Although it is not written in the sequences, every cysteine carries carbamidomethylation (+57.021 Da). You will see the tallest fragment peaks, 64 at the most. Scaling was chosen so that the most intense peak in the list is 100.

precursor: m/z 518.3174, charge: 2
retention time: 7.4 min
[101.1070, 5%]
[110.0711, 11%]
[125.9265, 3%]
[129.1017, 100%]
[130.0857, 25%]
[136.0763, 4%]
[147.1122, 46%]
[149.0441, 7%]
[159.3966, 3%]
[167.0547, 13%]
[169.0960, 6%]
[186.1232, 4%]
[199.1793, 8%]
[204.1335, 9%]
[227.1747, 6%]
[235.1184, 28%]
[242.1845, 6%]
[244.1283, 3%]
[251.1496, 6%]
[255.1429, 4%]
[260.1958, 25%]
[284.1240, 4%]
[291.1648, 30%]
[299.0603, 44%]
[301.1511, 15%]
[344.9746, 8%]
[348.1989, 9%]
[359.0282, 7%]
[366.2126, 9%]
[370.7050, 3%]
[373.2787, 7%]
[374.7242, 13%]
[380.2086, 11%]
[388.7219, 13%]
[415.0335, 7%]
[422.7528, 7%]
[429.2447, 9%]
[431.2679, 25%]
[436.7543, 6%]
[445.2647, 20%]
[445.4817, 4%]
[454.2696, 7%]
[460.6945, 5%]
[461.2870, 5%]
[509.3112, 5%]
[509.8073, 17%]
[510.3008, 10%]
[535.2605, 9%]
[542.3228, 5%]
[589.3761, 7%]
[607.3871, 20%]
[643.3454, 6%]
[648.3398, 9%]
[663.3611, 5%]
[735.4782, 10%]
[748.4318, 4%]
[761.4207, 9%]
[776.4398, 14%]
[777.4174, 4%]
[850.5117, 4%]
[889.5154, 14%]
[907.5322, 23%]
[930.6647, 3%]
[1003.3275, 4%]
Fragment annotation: 147.1122: y1 +K | 260.1958: y2 +L | 373.2787: y3 +L | 607.3871: y5 +PH | 735.4782: y6 +K | 850.5117: y7 +D | 907.5322: y8 +G | 454.2696: y8²⁺ | 186.1232: b2 +KG | 301.1511: b3 +D | 429.2447: b4 +K | 663.3611: b6 +PH | 776.4398: b7 +L | 388.7219: b7²⁺ | 889.5154: b8 +L | 445.2647: b8²⁺ | 129.1017: y1-H2O | 130.0857: y1-NH3 | 242.1845: y2-H2O | 169.0960: b2-NH3 | 284.1240: b3-NH3 | 255.1429: b5-NH3²⁺ | 380.2086: b7-NH3²⁺ | 436.7543: b8-NH3²⁺ | 101.1070: a1 | 509.3112: precursor-H2O²⁺ | 509.8073: precursor-NH3²⁺ | 199.1793: internal LL-CO | 227.1747: internal LL | 235.1184: internal PH | 244.1283: internal DK | 251.1496: internal HL | 348.1989: internal PHL | 461.2870: internal PHLL | 110.0711: imm. H
Candidates, best first:
1. KGDKPHLLK, 99%
Modifications: none | Elemental formula: C47H82N14O12 | Explained intensity: 65% | Bond coverage: 7 of 8 | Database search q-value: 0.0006 | Measured neutral mass: 1034.620 Da

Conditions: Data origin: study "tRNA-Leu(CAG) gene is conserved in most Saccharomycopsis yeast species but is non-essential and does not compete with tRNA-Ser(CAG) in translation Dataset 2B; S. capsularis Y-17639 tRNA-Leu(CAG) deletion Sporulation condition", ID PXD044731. Organism of origin: Saccharomycopsis capsularis. Cells scraped from YM agar after 24 days; Preomics iST lysis, LysC/trypsin digestion, optional iST fractionation; C18 nanoLC (60 or 180 min gradient) on Q Exactive, data-dependent top-12 HCD. The sample: strain: NRRL Y-17639; genotype: tRNA-Leu(CAG) deletion; material: cells; treatment: sporulation condition; medium: YM agar; time: 24 days at 25 °C. Digestion: trypsin. MS instrument: Q Exactive | fragmentation: HCD.